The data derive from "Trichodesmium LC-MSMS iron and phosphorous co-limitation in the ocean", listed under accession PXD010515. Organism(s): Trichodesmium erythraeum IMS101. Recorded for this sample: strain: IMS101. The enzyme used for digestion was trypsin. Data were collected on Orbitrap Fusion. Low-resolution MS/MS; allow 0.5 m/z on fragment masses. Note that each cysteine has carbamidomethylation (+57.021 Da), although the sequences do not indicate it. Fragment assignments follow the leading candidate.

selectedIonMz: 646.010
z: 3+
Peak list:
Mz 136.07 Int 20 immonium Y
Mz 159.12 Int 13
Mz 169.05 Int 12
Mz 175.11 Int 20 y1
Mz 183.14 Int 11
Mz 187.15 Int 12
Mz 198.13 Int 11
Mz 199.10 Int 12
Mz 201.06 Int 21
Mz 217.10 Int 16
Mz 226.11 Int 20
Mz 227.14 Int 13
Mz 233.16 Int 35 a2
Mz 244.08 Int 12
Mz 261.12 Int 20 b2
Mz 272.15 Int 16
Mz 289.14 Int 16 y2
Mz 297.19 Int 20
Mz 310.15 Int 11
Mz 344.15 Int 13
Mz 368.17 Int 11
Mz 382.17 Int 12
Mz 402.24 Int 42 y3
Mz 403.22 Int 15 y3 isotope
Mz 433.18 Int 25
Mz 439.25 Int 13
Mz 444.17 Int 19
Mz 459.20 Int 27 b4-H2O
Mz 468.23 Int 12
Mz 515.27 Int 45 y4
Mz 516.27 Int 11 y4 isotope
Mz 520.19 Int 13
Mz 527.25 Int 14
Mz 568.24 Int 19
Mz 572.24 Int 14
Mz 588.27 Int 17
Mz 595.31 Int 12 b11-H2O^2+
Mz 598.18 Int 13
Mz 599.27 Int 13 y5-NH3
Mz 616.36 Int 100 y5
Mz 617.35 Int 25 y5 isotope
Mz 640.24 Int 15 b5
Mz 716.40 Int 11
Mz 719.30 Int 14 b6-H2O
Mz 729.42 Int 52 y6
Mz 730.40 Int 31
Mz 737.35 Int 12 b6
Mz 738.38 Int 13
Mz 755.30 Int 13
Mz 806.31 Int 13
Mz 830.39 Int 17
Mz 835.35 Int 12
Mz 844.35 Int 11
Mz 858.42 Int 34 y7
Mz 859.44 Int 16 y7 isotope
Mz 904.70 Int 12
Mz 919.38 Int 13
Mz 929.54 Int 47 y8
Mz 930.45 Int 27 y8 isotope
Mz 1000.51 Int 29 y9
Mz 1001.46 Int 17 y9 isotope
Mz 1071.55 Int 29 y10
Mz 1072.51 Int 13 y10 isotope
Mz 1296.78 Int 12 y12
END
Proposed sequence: FLSEYPQAAAELTLLNR
Estimated confidence: 0.99
Other contenders: -
Elemental formula: C88H138N22O27
Monoisotopic mass: 1935.0102 Da
Bonds covered: 13 of 16
Source protein: Beta-ketoacyl synthase (Tery_3819, Q10Y11)
Taxon: Trichodesmium erythraeum
Precursor neutral mass: 1935.008 Da
Order not fixed by the main ion series: F1-L2, S3-Y5